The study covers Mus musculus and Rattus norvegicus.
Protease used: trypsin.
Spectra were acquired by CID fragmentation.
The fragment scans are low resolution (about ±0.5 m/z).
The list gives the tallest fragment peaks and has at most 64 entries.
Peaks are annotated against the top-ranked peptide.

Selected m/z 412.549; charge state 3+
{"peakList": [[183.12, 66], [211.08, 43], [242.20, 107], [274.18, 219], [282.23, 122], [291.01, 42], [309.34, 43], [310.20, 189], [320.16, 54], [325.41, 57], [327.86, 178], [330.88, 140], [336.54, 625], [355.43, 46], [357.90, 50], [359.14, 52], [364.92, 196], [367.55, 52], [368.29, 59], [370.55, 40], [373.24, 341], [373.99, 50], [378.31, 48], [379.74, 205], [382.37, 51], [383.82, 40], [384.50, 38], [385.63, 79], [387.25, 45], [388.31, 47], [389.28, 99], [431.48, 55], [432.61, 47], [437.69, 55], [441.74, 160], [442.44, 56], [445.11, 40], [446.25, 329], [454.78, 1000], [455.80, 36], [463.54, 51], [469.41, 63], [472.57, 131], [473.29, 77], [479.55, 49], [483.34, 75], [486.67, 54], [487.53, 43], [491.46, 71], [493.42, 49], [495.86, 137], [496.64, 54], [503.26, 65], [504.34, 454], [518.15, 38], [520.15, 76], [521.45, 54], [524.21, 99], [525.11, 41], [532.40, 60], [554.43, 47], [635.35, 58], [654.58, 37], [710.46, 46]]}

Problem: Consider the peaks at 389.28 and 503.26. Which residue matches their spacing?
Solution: The observed gap, 113.98, agrees with the residue mass of asparagine (N), 114.04.

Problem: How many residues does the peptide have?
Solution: 10 residues long.

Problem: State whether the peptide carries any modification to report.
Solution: None.

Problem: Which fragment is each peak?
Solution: 274.18 = y2 | 389.28 = y3 | 503.26 = y4 | 373.24 = y6++ | 454.78 = y7++ | 504.34 = y8++ | 336.54 = y8+++ | 310.20 = b5++ or b3-H2O

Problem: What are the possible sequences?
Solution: EVVYKNNDVR (0.99)

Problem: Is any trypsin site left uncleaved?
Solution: 1: after K5.

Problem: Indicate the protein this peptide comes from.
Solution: Neurexin-1 (Nrxn1, Q9CS84, Mus musculus), residues 447 to 456; number of other genes with the same peptide: 2.

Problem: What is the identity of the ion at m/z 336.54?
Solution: m/z 336.54 is assigned as y8+++, that is, the last 8 residues (VYKNNDVR), charge 3+.

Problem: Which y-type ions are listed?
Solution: y2, y3, y4, y6, y7 and y8.